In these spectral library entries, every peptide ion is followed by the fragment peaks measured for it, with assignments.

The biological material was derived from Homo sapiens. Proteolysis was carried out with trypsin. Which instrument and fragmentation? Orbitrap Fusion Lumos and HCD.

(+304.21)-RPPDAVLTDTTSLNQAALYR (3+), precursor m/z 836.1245
120.081 ... 56 | 175.119 ... 171 = y1 |
178.407 ... 999 | 230.170 ... 45 |
310.139 ... 43 = int PPD | 321.155 ... 78 = y2-NH3 |
338.181 ... 60 = y2 | 349.735 ... 50 |
385.727 ... 607 = b4++ | 412.733 ... 51 = b5-NH3++ |
421.246 ... 107 = b5++ | 444.288 ... 89 |
451.265 ... 69 = y3 | 451.320 ... 104 |
456.782 ... 116 | 461.315 ... 87 = b1 |
470.781 ... 147 = b6++ | 513.324 ... 130 |
522.303 ... 91 = y4 | 527.322 ... 147 = b7++ |
563.849 ... 53 | 568.840 ... 51 = b8-H2O++ |
577.846 ... 145 = b8++ | 593.340 ... 142 = y5 |
635.359 ... 649 = b9++ | 637.294 ... 43 |
638.296 ... 95 | 638.680 ... 43 |
676.878 ... 57 = b10-H2O++ | 685.883 ... 143 = b10++ |
721.398 ... 118 = y6 | 727.401 ... 113 = b11-H2O++ |
736.407 ... 138 = b11++ | 737.365 ... 204 |
770.449 ... 53 = b4 | 770.918 ... 162 = b12-H2O++ |
779.923 ... 198 = b12++ | 818.415 ... 44 = y7-NH3 |
821.448 ... 91 | 824.454 ... 89 = b5-NH3 |
827.459 ... 74 = b13-H2O++ | 830.120 ... 164 = prec-H2O+++ |
893.488 ... 69 = b14++ | 912.558 ... 51 = a6 |
923.524 ... 55 = b6-NH3 | 940.555 ... 73 = b6 |
948.525 ... 174 = y8 | 957.515 ... 80 = b15++ |
993.033 ... 62 = b16++ | 1023.527 ... 91 = y19++ |
1028.551 ... 66 = b17++ | 1035.557 ... 346 = y9 |
1053.638 ... 56 = b7 | 1114.591 ... 44 |
1136.605 ... 245 = y10 | 1164.604 ... 53 |
1173.114 ... 285 | 1175.119 ... 282 |
1237.653 ... 495 = y11 | 1269.714 ... 82 = b9 |
1352.679 ... 204 = y12 | 1453.728 ... 219 = y13 |
1566.812 ... 99 = y14 | 1736.915 ... 169 = y16
Assignment confidence: very high, 99%

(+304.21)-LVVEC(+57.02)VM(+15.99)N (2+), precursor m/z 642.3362
110.071 ... 20 | 116.017 ... 34 |
143.045 ... 29 | 153.066 ... 18 |
166.053 ... 29 | 166.086 ... 169 |
171.040 ... 52 | 178.407 ... 281 |
181.061 ... 119 | 188.066 ... 60 |
198.087 ... 30 | 199.071 ... 73 |
216.098 ... 284 = y2-CH4SO | 217.064 ... 41 |
229.118 ... 36 = int VE | 230.084 ... 25 |
230.170 ... 38 | 232.111 ... 74 = int C(+57.02)V-CO |
244.075 ... 17 | 245.059 ... 66 |
247.111 ... 59 = int VM(+15.99) | 260.106 ... 45 = int C(+57.02)V |
262.086 ... 116 = y2-H2O | 263.070 ... 120 = y2-NH3 |
272.070 ... 40 = int EC(+57.02)-H2O | 280.096 ... 636 = y2 |
280.129 ... 24 | 290.080 ... 44 = int EC(+57.02) |
298.140 ... 120 | 305.214 ... 47 = whole tag |
308.722 ... 40 | 315.166 ... 60 = y3-CH4SO |
343.143 ... 31 | 362.138 ... 16 = y3-NH3 |
371.138 ... 31 = int VEC(+57.02)-H2O | 373.243 ... 92 |
379.164 ... 49 = y3 | 389.149 ... 40 = int VEC(+57.02) |
390.303 ... 87 = a1 | 407.142 ... 58 = int C(+57.02)VM(+15.99) |
407.753 ... 128 | 418.299 ... 437 = b1 |
451.321 ... 21 | 475.197 ... 31 = y4-CH4SO |
489.372 ... 52 = a2 | 516.364 ... 19 |
517.367 ... 999 = b2 | 588.440 ... 43 = a3 |
601.333 ... 20 | 610.337 ... 79 = prec-CH4SO++ |
616.435 ... 846 = b3 | 717.483 ... 77 = a4 |
744.479 ... 16 | 745.478 ... 907 = b4 |
762.504 ... 58 | 796.488 ... 17 |
814.499 ... 678 | 877.513 ... 235 = a5 |
887.496 ... 33 = b5-H2O | 905.508 ... 772 = b5 |
913.567 ... 107 | 958.572 ... 16 |
976.581 ... 82 = a6 | 1004.576 ... 130 = b6
Assignment confidence: very high, 99%